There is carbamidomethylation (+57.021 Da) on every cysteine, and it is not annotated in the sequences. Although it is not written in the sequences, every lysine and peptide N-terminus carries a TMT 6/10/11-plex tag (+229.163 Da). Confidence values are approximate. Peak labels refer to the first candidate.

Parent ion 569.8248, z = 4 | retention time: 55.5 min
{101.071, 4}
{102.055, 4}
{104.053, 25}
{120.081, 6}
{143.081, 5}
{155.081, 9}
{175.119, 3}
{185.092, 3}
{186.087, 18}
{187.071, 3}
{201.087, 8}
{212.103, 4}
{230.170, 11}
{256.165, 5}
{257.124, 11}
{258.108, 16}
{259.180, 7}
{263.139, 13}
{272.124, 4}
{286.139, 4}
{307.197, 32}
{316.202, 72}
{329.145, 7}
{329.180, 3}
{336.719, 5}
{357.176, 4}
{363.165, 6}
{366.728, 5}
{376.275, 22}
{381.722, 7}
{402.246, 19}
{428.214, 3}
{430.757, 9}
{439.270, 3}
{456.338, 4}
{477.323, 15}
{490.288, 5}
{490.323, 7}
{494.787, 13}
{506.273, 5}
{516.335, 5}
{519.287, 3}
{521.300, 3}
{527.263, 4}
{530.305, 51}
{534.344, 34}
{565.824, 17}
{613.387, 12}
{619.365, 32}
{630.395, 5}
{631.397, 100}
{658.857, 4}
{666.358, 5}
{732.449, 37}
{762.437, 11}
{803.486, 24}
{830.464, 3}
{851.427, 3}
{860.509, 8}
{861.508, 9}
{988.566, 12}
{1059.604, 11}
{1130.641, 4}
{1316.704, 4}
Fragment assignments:
- 376.28: y1
- 477.32: y2
- 534.34: y3
- 631.40: y4
- 316.20: y4 2+
- 762.44: y5
- 381.72: y5 2+
- 861.51: y6
- 490.32: b2
- 619.37: b3
- 732.45: b4
- 803.49: b5
- 860.51: b6
- 988.57: b7
- 1059.60: b8
- 1130.64: b9
- 1316.70: b11
- 516.34: y3-H2O
- 613.39: y4-H2O
- 307.20: y4-H2O 2+
- 143.08: int AA
- 155.08: int PG
- 186.09: int GQ
- 187.07: int EG
- 201.09: int AE
- 256.17: int GVV
- 257.12: int AGQ
- 258.11: int AEG
- 272.12: int AAE
- 286.14: int EGV
- 329.15: int AAEG
- 357.18: int AEGV
- 101.07: imm. Q
- 102.06: imm. E
- 104.05: imm. M
- 120.08: imm. F
- 230.17: tag ion
Match: FLELAGQAAEGVVMPGTK
Confidence: almost certain
Modifications: only the fixed ones; Monoisotopic mass: 2275.2652 Da; Intensity explained: 74%; Bond coverage: 15 of 17; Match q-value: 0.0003; Observed mass: 2275.270 Da; Order taken from the database: F1-L2, E10-G11

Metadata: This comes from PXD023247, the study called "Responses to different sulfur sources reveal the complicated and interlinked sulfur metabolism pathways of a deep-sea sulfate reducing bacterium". The sample material stems from Oceanidesulfovibrio marinus. A sulfate-reducing bacterium isolated from deep-sea cold seep sediment was grown in sulfate-reducing medium with different added sulfur sources (sulfate, thiosulfate, sulfite, sulfide) or incubated in situ at a cold seep versus the laboratory, and its proteome was compared by TMT-labelled quantitative proteomics. The runs are high-pH reverse-phase fractions of a pooled TMT-labelled peptide mixture. The sample: run type: fraction series; strain: CS1; material: cells. The proteins were cleaved with trypsin. The fragmentation method was HCD, and the measurements were made on Q Exactive Plus.